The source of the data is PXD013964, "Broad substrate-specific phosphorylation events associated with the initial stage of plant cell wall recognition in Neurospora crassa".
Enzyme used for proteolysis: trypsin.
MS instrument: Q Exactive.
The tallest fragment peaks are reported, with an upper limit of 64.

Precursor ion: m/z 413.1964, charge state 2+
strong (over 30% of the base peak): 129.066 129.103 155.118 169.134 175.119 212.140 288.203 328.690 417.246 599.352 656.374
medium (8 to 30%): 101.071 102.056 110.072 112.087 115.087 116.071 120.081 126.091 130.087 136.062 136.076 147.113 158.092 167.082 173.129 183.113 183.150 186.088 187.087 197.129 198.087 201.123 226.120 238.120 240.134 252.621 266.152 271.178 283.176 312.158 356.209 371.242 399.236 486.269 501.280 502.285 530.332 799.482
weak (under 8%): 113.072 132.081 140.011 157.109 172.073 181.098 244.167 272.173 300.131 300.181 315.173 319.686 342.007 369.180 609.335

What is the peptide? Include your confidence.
{"AGS[+79.9663]LELR": "99%"}

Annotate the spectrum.
175.12 [y1], 288.20 [y2], 417.25 [y3], 530.33 [y4], 129.07 [b2], 157.11 [y1-H2O], 158.09 [y1-NH3], 271.18 [y2-NH3], 399.24 [y3-H2O], 599.35 [y5-H3PO4], 300.18 [y5-H3PO4^2], 656.37 [y6-H3PO4], 328.69 [y6-H3PO4^2], 198.09 [b3-H3PO4], 101.07 [a2], 102.06 [imm(E)], 112.09 [imm(R-NH3)]